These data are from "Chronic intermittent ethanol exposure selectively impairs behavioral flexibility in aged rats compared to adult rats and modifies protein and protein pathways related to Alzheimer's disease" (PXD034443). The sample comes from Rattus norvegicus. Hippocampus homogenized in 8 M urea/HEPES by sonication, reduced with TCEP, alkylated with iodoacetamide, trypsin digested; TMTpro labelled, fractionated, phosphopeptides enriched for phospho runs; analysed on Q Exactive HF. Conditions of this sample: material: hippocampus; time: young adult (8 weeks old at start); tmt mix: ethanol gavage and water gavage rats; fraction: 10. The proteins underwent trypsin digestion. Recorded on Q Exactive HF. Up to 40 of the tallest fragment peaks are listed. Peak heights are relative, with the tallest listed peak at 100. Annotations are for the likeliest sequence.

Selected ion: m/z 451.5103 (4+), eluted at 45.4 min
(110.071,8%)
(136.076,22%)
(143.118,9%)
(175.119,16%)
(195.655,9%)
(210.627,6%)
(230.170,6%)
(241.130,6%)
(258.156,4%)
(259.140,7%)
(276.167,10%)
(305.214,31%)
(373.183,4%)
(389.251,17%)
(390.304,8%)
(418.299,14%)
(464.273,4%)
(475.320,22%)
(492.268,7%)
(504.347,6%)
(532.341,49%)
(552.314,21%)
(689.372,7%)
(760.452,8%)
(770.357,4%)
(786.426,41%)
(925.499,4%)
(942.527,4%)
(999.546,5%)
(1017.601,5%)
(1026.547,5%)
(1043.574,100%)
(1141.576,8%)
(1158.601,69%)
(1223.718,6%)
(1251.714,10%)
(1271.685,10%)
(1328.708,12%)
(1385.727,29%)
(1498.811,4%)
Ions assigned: 175.119 = y(1)+ +R, 276.167 = y(2)+ +T, 389.251 = y(3)+ +I, 552.314 = y(4)+ +Y, 689.372 = y(5)+ +H, 786.426 = y(6)+ +P, 942.527 = y(7)+ +R, 1043.574 = y(8)+ +T, 1158.601 = y(9)+ +D, 1271.685 = y(10)+ +L, 1328.708 = y(11)+ +G, 1385.727 = y(12)+ +G, 418.299 = b(1)+ +[TMTpro]-L, 475.320 = b(2)+ +G, 532.341 = b(3)+ +G, 760.452 = b(5)+ +LD, 1017.601 = b(7)+ +TR, 1251.714 = b(9)+ +PH, 258.156 = y(2)-H2O+, 259.140 = y(2)-NH3+, 925.499 = y(7)-NH3+, 1026.547 = y(8)-NH3+, 1141.576 = y(9)-NH3+, 390.304 = a(1)+, 504.347 = a(3)+, 1223.718 = a(9)+, 373.183 = int(DTR), 492.268 = int(TRPH), 110.071 = immonium H, 136.076 = immonium Y, 305.214 = cleaved tag
Putative peptide: [TMTpro]-LGGLDTRPHYITR
Confidence: 99%
Other candidates: -
Elemental formula: C74[13C]7H132N22[15N]2O22
Mass error: -0.1 ppm
Matched intensity: 92%
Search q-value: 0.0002
From protein: Vacuolar protein sorting-associated protein 52 homolog (Vps52, O55166)
Location: 499-511